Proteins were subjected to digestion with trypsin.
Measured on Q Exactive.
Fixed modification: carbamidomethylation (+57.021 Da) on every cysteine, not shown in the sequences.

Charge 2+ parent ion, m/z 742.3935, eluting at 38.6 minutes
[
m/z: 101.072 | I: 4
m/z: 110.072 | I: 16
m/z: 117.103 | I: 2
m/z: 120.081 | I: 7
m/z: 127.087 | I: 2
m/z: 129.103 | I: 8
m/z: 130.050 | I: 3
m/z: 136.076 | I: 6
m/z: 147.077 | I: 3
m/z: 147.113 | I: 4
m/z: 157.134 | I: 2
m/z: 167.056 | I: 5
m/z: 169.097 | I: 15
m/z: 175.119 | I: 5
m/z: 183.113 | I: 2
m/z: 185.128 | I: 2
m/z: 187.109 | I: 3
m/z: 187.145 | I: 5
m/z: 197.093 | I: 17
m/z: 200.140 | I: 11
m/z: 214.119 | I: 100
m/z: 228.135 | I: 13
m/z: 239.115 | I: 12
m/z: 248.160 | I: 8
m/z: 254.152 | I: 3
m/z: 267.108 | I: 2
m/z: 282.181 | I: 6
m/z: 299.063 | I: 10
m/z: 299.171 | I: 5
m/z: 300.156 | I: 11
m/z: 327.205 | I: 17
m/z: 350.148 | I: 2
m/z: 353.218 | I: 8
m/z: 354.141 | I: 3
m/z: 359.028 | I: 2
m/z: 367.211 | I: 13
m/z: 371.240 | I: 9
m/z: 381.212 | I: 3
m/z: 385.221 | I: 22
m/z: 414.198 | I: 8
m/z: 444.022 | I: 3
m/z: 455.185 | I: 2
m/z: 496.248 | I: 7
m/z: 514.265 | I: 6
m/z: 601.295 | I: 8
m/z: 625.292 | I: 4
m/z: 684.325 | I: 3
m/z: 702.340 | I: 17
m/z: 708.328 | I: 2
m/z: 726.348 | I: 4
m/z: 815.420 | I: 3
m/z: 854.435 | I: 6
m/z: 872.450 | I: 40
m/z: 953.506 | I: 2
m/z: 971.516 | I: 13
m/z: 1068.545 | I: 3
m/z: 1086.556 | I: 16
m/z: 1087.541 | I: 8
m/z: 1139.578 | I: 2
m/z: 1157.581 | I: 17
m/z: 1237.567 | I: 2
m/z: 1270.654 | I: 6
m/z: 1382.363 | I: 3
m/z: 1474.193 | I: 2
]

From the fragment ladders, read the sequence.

The neutral mass is 1482.772 Da for the 2+ precursor at m/z 742.3935.

y series, C-terminal residue first, counted from water plus a proton (19.018):
y1 147.113: +128.095 = K
y2 248.160: +101.047 = T
y3 385.221: +137.061 = H
y4 514.265: +129.044 = E
y5 601.295: +87.030 = S
y6 702.340: +101.045 = T
y7 815.420: +113.080 = L/I
y8 872.450: +57.030 = G
y9 971.516: +99.066 = V
y10 1086.556: +115.040 = D
y11 1157.581: +71.025 = A
y12 1270.654: +113.073 = L/I
Difference between MH+ and the last y ion: 213.13 = possibly G + R, or N + V (order not shown)

b ladder from the N-terminus, baseline proton = 1.007:
b2 214.119: +213.112 = possibly G + R, or N + V (order not shown)
b3 327.205: +113.086 = L/I

These singly charged ions give only part of the sequence: [gap 213.112]LADVGLTSEHTK. L = Leu or Ile.

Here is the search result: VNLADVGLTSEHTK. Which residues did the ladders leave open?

Gap 213.112 -> VN (213.111)
Calculated mass 1482.768 Da; observed 1482.772 Da.

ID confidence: 0.99
Peak identities: 110.07 immonium H, 129.10 y1-H2O, 147.11 y1, 157.13 int(LA-CO), 185.13 int(LA), 197.09 b2-NH3, 200.14 int(NL-CO), 214.12 b2, 228.14 int(NL), 239.12 int(HT), 248.16 y2, 267.11 int(EH), 299.17 int(NLA), 300.16 int(LAD), 327.21 b3, 354.14 int(SEH), 367.21 y3-H2O, 381.21 b4-NH3, 385.22 y3, 414.20 int(NLAD), 496.25 b5-NH3, 514.27 y4, 601.30 y5, 684.33 y6-H2O, 702.34 y6, 815.42 y7, 854.44 y8-H2O, 872.45 y8, 953.51 b10-NH3, 971.52 y9, 1068.55 y10-H2O, 1086.56 y10, 1139.58 y11-H2O, 1157.58 y11, 1270.65 y12